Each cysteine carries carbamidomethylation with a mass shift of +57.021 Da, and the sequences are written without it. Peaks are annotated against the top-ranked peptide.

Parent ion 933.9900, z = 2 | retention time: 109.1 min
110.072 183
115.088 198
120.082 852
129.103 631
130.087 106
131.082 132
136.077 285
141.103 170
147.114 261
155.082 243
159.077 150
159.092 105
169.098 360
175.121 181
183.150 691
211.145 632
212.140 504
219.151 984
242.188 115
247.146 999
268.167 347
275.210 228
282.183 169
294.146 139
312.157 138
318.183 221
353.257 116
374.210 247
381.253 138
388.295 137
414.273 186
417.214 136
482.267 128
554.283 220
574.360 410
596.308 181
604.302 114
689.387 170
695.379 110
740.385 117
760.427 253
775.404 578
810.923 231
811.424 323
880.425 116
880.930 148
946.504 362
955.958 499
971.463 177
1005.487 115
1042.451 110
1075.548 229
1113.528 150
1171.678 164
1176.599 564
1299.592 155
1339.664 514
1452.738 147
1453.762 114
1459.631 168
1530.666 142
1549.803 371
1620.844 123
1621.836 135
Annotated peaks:
147.114 y1
275.210 y2
388.295 y3
574.360 y5
689.387 y6
760.427 y7
946.504 y8
1075.548 y9
1176.599 y10
1339.664 y11
1452.738 y12
1549.803 y13
775.404 y13++
1620.844 y14
810.923 y14++
247.146 b2
318.183 b3
129.103 y1-H2O
130.087 y1-NH3
219.151 a2
141.103 internal AP-CO
169.098 internal AP
183.150 internal PL-CO
211.145 internal PL
242.188 internal IK
268.167 internal VAP
282.183 internal APL
374.210 internal PLY
381.253 internal VAPL
604.302 internal PLYTE
120.082 F immonium
136.077 Y immonium
159.092 W immonium
811.424 y14++ isotope
1621.836 y14 isotope
Peptide call: FVAPLYTEWADGEIKK
Estimated probability: 99%
Lower-ranked matches: none in contention
Bond coverage: 13 of 15
Precursor neutral mass: 1865.965 Da
Stretches of unproven order: F1-V2, G12-E13

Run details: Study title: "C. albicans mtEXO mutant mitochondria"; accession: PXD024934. Source species: Candida albicans. Sample conditions: material: isolated mitochondria; extract: FASP trypsin digest. Proteolysis: trypsin. The measurements used LTQ Orbitrap Elite as the mass spectrometer and HCD for fragmentation.